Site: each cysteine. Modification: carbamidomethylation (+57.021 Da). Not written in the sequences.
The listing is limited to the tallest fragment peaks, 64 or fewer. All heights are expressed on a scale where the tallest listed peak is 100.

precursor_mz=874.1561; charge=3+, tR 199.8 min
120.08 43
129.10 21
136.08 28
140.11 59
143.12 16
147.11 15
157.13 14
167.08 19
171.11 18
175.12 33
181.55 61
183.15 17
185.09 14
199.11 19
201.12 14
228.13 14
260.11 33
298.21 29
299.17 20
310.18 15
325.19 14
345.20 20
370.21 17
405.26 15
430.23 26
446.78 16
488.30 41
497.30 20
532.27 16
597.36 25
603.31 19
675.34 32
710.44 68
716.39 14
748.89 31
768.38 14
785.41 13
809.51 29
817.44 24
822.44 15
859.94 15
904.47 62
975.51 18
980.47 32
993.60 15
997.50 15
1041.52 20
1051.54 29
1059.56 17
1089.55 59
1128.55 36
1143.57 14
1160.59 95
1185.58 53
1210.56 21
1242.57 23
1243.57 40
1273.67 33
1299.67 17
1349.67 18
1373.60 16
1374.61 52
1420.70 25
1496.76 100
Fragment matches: 120.08 [immonium F]; 129.10 [y1-H2O]; 136.08 [immonium Y]; 147.11 [y1]; 298.21 [b2]; 310.18 [y2]; 405.26 [b7 2+]; 446.78 [b8-H2O 2+]; 497.30 [b9-H2O 2+]; 597.36 [b5]; 710.44 [b6]; 748.89 [y13 2+]; 768.38 [y6]; 809.51 [b7]; 993.60 [b9-H2O]; 1128.55 [y9]; 1185.58 [y10]; 1496.76 [y13]
Possible peptides: {"LK(+56.03)LGEIVTTIPTIGFNVETVEYK": 0.40}
Neutral mass: 2619.446 Da

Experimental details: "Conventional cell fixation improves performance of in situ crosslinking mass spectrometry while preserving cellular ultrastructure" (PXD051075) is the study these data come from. The study covers Escherichia coli and Homo sapiens. Conditions of this sample: strain: A549; material: cells; treatment: no fixation; dose: 1 mM labeling reagent; time: 30 min labeling; medium: Ham's F-12K with 10% FBS. Enzyme: trypsin. Instrument: Orbitrap Eclipse; fragmentation: HCD.